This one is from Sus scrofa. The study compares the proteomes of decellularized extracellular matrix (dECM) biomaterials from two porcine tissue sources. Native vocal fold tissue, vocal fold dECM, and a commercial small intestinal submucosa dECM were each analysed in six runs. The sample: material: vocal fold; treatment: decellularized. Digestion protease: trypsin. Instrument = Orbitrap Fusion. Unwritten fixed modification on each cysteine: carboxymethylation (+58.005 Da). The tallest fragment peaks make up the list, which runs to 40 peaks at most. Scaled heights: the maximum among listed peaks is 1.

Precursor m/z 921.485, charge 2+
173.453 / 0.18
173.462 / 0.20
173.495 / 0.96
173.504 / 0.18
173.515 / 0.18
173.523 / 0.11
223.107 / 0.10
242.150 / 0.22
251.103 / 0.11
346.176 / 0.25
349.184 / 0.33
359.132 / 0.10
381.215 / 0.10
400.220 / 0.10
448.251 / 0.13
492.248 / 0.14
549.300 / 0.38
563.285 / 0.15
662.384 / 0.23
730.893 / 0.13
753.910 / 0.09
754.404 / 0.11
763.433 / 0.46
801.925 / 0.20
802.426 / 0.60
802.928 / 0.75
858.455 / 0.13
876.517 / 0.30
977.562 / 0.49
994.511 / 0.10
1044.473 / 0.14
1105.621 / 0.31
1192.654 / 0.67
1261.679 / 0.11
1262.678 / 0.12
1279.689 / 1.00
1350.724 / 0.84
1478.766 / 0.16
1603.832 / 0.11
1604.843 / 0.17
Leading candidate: YSLQASSQTLTLTVSSR (99%)
Modified residues: none
Calculated monoisotopic mass: 1840.9531 Da
Matched intensity: 59%
Backbone bonds with an ion: 12 of 16
Observed mass: 1840.955 Da
Stretches of unproven order: Y1-S2, L3-Q4, S15-R17
Assigned peaks: 223.107 [a2], 242.150 [internal-LQ], 251.103 [b2], 346.176 [b3-H2O], 349.184 [y3], 400.220 [internal-SLQA], 448.251 [y4], 492.248 [b4], 549.300 [y5], 563.285 [b5], 662.384 [y6], 730.893 [y14-H2O++], 763.433 [y7], 876.517 [y8], 977.562 [y9], 1105.621 [y10], 1192.654 [y11], 1261.679 [y12-H2O], 1262.678 [y12-H2O M+1], 1279.689 [y12], 1350.724 [y13]